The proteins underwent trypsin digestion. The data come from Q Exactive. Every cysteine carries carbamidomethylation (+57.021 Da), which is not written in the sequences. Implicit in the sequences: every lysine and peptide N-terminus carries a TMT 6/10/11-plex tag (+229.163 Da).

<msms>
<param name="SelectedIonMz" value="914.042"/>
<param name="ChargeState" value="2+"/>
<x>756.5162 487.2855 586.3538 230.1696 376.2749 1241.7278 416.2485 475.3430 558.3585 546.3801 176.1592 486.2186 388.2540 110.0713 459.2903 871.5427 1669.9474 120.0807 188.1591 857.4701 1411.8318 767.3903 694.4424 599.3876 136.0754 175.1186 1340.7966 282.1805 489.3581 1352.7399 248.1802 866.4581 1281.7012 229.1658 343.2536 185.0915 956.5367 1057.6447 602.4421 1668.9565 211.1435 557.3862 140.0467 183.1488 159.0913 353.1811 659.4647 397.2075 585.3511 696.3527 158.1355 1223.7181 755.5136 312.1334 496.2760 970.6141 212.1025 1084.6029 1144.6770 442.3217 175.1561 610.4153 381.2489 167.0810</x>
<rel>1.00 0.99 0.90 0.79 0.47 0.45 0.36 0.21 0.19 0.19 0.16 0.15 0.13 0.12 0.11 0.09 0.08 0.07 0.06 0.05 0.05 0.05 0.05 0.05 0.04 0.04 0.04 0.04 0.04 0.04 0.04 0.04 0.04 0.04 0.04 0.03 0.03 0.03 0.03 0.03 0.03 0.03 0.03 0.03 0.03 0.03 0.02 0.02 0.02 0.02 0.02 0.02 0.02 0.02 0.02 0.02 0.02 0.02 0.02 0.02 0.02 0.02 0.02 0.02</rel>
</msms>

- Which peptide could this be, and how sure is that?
  WAVPSSVDPLAVK
Confidence in the match: near certain

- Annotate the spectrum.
  159.09 = imm(W), 167.08 = internal PS-H2O, 183.15 = internal PL-CO, 185.09 = internal PS, 211.14 = internal PL, 230.17 = intact tag, 282.18 = internal PLA, 376.27 = y1, 381.25 = internal PLAV, 388.25 = a1, 397.21 = internal DPLA, 416.25 = b1, 459.29 = a2, 475.34 = y2, 486.22 = internal PSSVD, 487.29 = b2, 546.38 = y3, 558.36 = a3, 586.35 = b3, 659.46 = y4, 756.52 = y5, 857.47 = b6, 871.54 = y6, 956.54 = b7, 970.61 = y7, 1057.64 = y8, 1144.68 = y9, 1223.72 = y10-H2O, 1241.73 = y10, 1281.70 = b10, 1340.80 = y11, 1352.74 = b11, 1411.83 = y12

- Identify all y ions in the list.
  y1, y2, y3, y4, y5, y6, y7, y8, y9, y10, y11 and y12.